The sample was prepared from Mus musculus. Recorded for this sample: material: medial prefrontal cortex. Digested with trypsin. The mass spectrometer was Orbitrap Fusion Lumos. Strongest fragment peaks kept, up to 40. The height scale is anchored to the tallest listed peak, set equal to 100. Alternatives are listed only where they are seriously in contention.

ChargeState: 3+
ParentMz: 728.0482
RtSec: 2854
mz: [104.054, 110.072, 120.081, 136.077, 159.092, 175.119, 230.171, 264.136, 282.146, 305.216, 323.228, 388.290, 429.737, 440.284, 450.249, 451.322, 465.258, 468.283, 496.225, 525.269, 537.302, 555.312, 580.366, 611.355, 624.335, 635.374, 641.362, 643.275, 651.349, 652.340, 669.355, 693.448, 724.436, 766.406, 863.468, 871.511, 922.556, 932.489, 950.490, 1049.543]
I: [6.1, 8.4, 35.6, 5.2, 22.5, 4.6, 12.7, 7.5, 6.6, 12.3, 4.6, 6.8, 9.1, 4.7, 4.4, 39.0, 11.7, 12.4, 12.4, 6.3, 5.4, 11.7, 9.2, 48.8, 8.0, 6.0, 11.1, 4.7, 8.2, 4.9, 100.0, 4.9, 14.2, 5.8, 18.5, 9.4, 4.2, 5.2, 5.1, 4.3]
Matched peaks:
- 451.32: y1+ +K(+304.21)
- 611.36: y2+ +C(+57.02)
- 724.44: y3+ +L
- 871.51: y4+ +F
- 468.28: b1+ +(+304.21)-Y
- 555.31: b2+ +S
- 669.36: b3+ +N
- 766.41: b4+ +P
- 863.47: b5+ +P
- 950.49: b6+ +S
- 537.30: b2-H2O+
- 651.35: b3-H2O+
- 932.49: b6-H2O+
- 440.28: a1+
- 641.36: a3+
- 264.14: int(PPS-H2O)
- 282.15: int(PPS)
- 643.28: int(PPSMTE)
- 104.05: Imm-M
- 120.08: Imm-F
- 136.08: Imm-Y
- 305.22: whole tag
Suggested sequence: (+304.21)-YSNPPSMTEFLC(+57.02)K(+304.21) (0.99)
Mods: a TMTpro tag on the N-terminus, carbamidomethylation on C12 and a TMTpro tag on K13
Error: +6.1 ppm
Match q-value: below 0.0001
Protein: 1-acyl-sn-glycerol-3-phosphate acyltransferase epsilon (Agpat5, Q9D1E8)
Observed mass: 2181.123 Da